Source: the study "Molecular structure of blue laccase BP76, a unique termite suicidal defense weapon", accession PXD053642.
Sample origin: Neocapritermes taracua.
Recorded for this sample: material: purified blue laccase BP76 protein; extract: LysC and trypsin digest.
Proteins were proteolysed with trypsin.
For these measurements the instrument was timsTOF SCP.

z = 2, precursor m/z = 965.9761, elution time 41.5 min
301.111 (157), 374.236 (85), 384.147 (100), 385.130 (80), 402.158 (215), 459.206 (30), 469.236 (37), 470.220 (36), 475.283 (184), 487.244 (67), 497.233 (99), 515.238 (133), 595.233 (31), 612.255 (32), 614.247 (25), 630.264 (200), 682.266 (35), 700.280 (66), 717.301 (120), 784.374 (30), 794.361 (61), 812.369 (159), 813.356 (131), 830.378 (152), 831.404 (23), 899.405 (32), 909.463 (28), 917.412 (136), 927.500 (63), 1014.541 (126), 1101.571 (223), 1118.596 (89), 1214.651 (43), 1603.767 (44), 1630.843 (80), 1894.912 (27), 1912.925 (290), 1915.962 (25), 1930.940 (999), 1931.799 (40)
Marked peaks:
374.24  y3 +NLK
475.28  y4 +T
927.50  y8
1014.54  y9 +S
1101.57  y10 +S
1214.65  y11 +I
1630.84  y15
301.11  b3 +NGE
402.16  b4 +T
515.24  b5 +L
630.26  b6 +D
717.30  b7 +S
830.38  b8 +I
917.41  b9 +S
384.15  b4-18
385.13  b4-17
497.23  b5-18
612.26  b6-18
700.28  b7-17
812.37  b8-18
813.36  b8-17
899.41  b9-18
487.24  a5
1930.94  precursor
459.21  int ETLD
Putative IDs:
- NGETLDSISSN(-17.03)LLETNLK, 70%
- none of these, 30%
Measured neutral mass: 1929.938 Da